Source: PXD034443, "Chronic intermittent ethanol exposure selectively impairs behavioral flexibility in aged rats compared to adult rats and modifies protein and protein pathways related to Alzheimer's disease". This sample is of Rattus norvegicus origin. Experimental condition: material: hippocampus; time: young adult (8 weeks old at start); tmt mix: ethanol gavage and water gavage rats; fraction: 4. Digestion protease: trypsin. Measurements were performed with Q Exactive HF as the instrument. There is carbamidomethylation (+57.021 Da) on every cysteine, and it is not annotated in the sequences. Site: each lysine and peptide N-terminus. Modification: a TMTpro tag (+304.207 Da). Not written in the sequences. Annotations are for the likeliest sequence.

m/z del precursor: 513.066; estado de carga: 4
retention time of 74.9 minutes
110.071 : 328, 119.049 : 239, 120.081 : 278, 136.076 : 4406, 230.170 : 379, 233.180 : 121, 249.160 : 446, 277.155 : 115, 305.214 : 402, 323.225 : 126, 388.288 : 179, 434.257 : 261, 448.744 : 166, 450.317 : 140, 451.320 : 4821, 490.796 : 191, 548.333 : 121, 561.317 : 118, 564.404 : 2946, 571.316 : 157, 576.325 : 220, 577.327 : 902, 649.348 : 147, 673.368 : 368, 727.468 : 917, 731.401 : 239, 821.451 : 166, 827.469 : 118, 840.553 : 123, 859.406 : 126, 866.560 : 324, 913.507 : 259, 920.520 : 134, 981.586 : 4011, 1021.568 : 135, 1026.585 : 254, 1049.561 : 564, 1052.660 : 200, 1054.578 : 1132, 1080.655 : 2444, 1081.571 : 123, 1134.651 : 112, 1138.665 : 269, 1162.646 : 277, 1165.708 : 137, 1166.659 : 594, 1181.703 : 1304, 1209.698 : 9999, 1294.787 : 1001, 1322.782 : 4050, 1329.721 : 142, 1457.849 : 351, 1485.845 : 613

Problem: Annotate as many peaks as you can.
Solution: 451.320: y1; 564.404: y2; 727.468: y3; 840.553: y4; 434.257: b1; 866.560: b2; 981.586: b3; 1080.655: b4; 1209.698: b5; 1322.782: b6; 1485.845: b7; 1166.659: y7-NH3; 1052.660: a4; 1181.703: a5; 1294.787: a6; 1457.849: a7; 249.160: internal LY-CO; 277.155: internal LY; 548.333: internal KD; 136.076: Y immonium; 305.214: whole tag

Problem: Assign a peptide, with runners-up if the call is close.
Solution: EKDVELYLK
Estimated confidence: high

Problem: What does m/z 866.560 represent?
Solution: The ion at m/z 866.560 is b2, corresponding to the first 2 residues (EK), charge 1+.